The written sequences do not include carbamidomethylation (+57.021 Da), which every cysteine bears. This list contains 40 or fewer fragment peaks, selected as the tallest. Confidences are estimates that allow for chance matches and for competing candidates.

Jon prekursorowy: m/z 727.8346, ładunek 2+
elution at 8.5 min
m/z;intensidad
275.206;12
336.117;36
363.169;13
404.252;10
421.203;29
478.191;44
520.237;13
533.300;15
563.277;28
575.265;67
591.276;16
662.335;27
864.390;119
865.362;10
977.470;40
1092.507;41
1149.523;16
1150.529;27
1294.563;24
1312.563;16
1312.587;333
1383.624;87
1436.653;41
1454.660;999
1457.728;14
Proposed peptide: AAYGDISDEEEKK
Estimated confidence: 0.99
Alternative assignments: nothing close
Modifications: none
Chemical formula: C61H95N15O26
Calculated mass: 1453.6573 Da
Explained intensity: 93%
Backbone bonds with an ion: 10 of 12
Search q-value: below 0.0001
Species: Saccharomyces cerevisiae
Stretches of unproven order: S7-D8
Matched peaks:
y2	275.206
internal YGD	336.117
b4	363.169
y3	404.252
b5	478.191
y4	533.300
a6	563.277
y10(2+)	575.265
b6	591.276
y5	662.335
y7	864.390
y8	977.470
y9	1092.507
y10	1149.523
y11-18	1294.563
y11	1312.587
y12	1383.624
precursor	1454.660

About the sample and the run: The sample was sourced from Saccharomyces cerevisiae. Vacuoles were isolated from wild-type and vps35 deletion Saccharomyces cerevisiae grown to stationary phase and analysed by label-free proteomics. The aim was to identify retromer cargoes that accumulate in vacuoles when the retromer subunit Vps35 is missing. Conditions of this sample: strain: BY4741; material: isolated vacuoles; genotype: vps35 deletion; time: stationary phase. Protease for the digest: trypsin. The mass spectrometer used for acquisition was timsTOF Pro.